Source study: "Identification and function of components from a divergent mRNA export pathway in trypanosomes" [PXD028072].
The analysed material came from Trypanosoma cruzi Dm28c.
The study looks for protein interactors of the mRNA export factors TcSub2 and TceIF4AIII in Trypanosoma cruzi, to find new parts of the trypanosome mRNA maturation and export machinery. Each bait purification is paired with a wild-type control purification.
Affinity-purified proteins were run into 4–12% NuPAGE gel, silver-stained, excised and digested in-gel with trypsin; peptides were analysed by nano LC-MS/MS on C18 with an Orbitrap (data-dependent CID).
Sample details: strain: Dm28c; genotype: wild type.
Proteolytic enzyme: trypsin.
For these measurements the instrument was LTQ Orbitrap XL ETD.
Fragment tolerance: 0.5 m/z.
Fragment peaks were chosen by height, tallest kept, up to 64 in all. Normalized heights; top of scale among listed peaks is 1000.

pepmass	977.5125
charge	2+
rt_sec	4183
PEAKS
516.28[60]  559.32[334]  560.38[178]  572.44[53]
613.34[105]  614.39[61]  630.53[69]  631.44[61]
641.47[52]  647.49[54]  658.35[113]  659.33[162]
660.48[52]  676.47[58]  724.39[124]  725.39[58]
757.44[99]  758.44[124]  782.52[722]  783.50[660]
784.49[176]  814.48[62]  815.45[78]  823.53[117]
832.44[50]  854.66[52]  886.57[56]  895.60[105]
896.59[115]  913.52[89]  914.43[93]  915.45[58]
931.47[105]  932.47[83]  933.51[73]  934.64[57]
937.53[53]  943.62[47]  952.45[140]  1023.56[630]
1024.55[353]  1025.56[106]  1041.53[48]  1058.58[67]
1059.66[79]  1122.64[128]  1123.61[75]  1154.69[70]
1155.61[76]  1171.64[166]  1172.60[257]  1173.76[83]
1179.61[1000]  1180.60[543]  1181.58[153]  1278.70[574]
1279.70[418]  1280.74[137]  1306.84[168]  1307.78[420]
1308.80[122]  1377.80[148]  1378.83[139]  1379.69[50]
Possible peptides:
* ELGNYVVGVAEVTYALEK, 0.90
PTMs: none; Chemical formula: C89H140N20O29; Calculated mass: 1953.0095 Da; Explained intensity: 55%; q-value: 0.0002; Protein match: Translocon-associated protein subunit beta (TCDM_14105, V5B7D0); Order taken from the database: E1-Y5, T13-K18
Fragment ions: 559.32 is b5-H2O, 658.35 is b6-H2O, 659.33 is b6-NH3, 660.48 is b6-NH3+i, 676.47 is b6, 724.39 is y6, 725.39 is y6+i, 757.44 is b7-H2O, 758.44 is b7-NH3, 814.48 is b8-H2O, 815.45 is b8-NH3, 823.53 is y7, 832.44 is b8, 913.52 is b9-H2O, 914.43 is b9-NH3, 915.45 is b9-NH3+i, 931.47 is b9, 952.45 is y8, 1023.56 is y9, 1024.55 is y9+i, 1122.64 is y10, 1123.61 is y10+i, 1179.61 is y11, 1180.60 is y11+i, 1278.70 is y12, 1279.70 is y12+i, 1377.80 is y13, 1378.83 is y13+i